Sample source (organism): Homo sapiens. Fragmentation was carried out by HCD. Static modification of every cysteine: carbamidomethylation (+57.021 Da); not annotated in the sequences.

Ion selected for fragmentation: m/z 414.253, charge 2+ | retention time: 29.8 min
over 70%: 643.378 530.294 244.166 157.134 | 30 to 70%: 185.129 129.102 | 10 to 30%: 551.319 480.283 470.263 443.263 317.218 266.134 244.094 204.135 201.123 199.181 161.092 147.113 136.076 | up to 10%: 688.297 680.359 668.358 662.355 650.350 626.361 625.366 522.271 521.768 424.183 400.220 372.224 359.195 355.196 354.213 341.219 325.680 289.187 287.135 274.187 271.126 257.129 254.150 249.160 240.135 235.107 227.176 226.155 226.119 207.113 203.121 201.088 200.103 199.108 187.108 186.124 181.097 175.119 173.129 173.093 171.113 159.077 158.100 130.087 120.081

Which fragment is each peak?
147.11 is y1 | 244.17 is y2 | 372.22 is y3 | 443.26 is y4 | 530.29 is y5 | 643.38 is y6 | 185.13 is b2 | 129.10 is y1-18 | 130.09 is y1-17 | 226.16 is y2-18 | 354.21 is y3-18 | 355.20 is y3-17 | 625.37 is y6-18 | 157.13 is a2 | 159.08 is int(SA) | 173.13 is int(LS-28) | 199.18 is int(LL-28) | 200.10 is int(AQ) | 201.12 is int(LS) | 226.12 is int(QP) | 227.18 is int(LL) | 287.14 is int(SAQ) | 400.22 is int(LSAQ)

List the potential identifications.
1. ALLSAQPK (0.99)